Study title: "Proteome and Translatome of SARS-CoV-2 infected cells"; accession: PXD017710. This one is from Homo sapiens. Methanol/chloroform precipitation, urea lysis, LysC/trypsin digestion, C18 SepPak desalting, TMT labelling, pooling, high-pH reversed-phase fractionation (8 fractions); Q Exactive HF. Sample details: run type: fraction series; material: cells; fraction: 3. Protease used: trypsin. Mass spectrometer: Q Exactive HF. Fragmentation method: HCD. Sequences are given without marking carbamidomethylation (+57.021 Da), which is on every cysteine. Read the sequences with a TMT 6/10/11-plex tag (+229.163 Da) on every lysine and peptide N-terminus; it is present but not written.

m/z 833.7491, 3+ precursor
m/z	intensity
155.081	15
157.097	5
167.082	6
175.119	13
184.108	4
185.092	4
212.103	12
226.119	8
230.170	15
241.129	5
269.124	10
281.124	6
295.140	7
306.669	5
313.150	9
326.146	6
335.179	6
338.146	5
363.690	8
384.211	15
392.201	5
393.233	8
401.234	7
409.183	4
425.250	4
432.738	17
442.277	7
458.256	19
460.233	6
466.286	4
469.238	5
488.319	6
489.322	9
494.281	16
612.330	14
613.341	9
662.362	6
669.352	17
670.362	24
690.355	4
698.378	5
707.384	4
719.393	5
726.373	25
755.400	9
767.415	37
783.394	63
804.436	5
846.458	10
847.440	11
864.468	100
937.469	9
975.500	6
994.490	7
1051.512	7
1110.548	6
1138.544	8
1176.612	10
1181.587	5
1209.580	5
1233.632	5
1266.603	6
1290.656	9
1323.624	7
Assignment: GGGGPGGGGPGGGSAGGPSQPPGGGGPGIR, probability 0.99
Chemical formula: C100[13C]4H164N35[15N]O36
Intensity explained: 81%
Protein: Far upstream element-binding protein 2 (KHSRP, Q92945)
Location: 41-70
Species: Homo sapiens
Stretches of unproven order: G1-G3, P5-G6, P10-G11, P18-Q20, P27-I29
Ions assigned:
155.081	15	GP internal
157.097	5	PS-CO internal
167.082	6	PS-H2O internal
175.119	13	y1
184.108	4	?
185.092	4	PS internal
212.103	12	GGP internal
226.119	8	QP internal
230.170	15	cleaved tag
241.129	5	?
269.124	10	GGGP internal
281.124	6	?
295.140	7	PSQ-H2O internal
306.669	5	?
313.150	9	PSQ internal
326.146	6	PGGGG internal
335.179	6	?
338.146	5	?
363.690	8	?
384.211	15	y9++
392.201	5	?
393.233	8	?
401.234	7	b3
409.183	4	?
425.250	4	y4-NH3
432.738	17	y10++
442.277	7	y4
458.256	19	b4
460.233	6	?
466.286	4	?
469.238	5	?
488.319	6	?
489.322	9	?
494.281	16	?
612.330	14	b6
613.341	9	y7
662.362	6	?
669.352	17	b7
670.362	24	y8
690.355	4	?
698.378	5	a8
707.384	4	?
719.393	5	?
726.373	25	b8
755.400	9	a9
767.415	37	y9
783.394	63	b9
804.436	5	?
846.458	10	?
847.440	11	y10-NH3
864.468	100	y10
937.469	9	b11
975.500	6	y11-NH3
994.490	7	b12
1051.512	7	b13
1110.548	6	a14
1138.544	8	b14
1176.612	10	y13
1181.587	5	a15
1209.580	5	b15
1233.632	5	y14
1266.603	6	b16
1290.656	9	y15
1323.624	7	b17